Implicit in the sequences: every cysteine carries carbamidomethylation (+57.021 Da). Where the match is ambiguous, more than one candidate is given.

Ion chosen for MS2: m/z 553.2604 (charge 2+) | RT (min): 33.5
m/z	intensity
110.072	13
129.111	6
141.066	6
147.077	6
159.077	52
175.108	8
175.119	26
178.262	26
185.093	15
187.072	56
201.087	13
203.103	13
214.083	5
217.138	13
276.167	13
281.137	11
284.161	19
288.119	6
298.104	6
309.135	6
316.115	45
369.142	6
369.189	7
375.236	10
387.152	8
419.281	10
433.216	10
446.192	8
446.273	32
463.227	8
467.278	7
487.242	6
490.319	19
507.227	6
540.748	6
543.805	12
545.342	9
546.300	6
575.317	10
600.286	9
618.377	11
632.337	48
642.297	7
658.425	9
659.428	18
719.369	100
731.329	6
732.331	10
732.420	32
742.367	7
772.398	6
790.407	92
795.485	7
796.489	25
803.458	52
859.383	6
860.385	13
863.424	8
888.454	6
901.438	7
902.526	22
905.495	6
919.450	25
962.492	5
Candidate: DAEASGEAVTR
Match confidence: 99%
Chemical formula: C43H72N14O20
Theoretical neutral mass: 1104.5047 Da
Precursor error: +1.4 ppm
Share of listed intensity explained: 52%
Bond coverage: 9 of 10
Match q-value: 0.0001
Observed mass: 1104.506 Da
Identified fragments: 719.369 y7; 790.407 y8; 187.072 b2; 159.077 a2; 632.337 y6; 316.115 b3; 446.273 y4; 175.119 y1; 919.450 y9; 276.167 y2; 201.087 internal AE; 375.236 y3; 575.317 y5; 387.152 b4; 901.438 y9-H2O; 298.104 b3-H2O; 369.142 b4-H2O; 772.398 y8-H2O; 288.119 a3
Another precursor seems to contribute: MLQMHSNSR, 2+, precursor 552.26. Ions: 463.227 y4; 600.286 y5; 731.329 y6; 859.383 y7

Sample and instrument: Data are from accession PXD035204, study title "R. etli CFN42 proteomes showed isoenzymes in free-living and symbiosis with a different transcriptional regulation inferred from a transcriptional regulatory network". The sample derives from Rhizobium etli CFN 42. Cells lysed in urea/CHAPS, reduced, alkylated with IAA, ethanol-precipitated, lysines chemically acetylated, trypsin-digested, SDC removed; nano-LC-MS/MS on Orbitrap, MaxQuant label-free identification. Conditions of this sample: strain: CFN42; material: free-living cells; setting: free-living culture; time: 6 h growth; medium: minimal medium with ammonium chloride and succinate. The digesting enzyme was trypsin. Fragmentation: HCD; instrument: LTQ.